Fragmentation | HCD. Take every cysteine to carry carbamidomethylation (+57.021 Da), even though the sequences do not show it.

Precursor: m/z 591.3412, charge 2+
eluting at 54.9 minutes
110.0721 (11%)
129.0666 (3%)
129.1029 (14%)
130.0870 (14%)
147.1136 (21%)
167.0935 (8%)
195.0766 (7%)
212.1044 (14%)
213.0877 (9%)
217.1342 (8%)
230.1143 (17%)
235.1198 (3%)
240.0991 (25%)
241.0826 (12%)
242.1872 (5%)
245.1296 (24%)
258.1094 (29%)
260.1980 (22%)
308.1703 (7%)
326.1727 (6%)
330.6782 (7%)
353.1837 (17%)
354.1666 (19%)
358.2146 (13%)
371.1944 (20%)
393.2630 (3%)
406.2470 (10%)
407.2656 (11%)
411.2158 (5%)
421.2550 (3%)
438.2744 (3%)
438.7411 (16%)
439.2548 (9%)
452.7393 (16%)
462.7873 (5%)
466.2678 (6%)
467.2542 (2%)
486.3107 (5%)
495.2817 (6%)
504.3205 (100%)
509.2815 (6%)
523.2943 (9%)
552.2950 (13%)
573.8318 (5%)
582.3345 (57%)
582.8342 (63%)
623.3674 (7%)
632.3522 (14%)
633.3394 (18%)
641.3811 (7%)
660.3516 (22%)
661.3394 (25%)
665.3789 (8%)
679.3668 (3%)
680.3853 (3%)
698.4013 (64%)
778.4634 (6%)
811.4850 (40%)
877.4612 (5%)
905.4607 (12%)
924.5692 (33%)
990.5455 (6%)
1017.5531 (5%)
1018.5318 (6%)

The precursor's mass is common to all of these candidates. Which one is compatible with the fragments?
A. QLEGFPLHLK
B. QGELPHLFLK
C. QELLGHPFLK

C, sequence QELLGHPFLK. Count of matched b and y ions: 5 for A, 3 for B and 12 for C.

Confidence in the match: confident
Fragment matches:
imm. H 110.0721
y1-H2O 129.1029
y1-NH3 130.0870
y1 147.1136
int PF-CO 217.1342
a2 230.1143
int HP 235.1198
b2-H2O 240.0991
b2-NH3 241.0826
y2-H2O 242.1872
int PF 245.1296
b2 258.1094
y2 260.1980
int LGH 308.1703
b6-H2O^2 330.6782
b3-H2O 353.1837
b3-NH3 354.1666
int PFL 358.2146
b3 371.1944
y7^2 406.2470
y3 407.2656
int LLGH 421.2550
b8-H2O^2 452.7393
y8^2 462.7873
b4-H2O 466.2678
b4-NH3 467.2542
y4-H2O 486.3107
y4 504.3205
b9-H2O^2 509.2815
b5-H2O 523.2943
p-H2O^2 582.3345
p-H2O^2 M+1 582.8342
y5 641.3811
b6-H2O 660.3516
b6-NH3 661.3394
y6 698.4013
y7 811.4850
b8-NH3 905.4607
y8 924.5692
b9-H2O 1017.5531
b9-NH3 1018.5318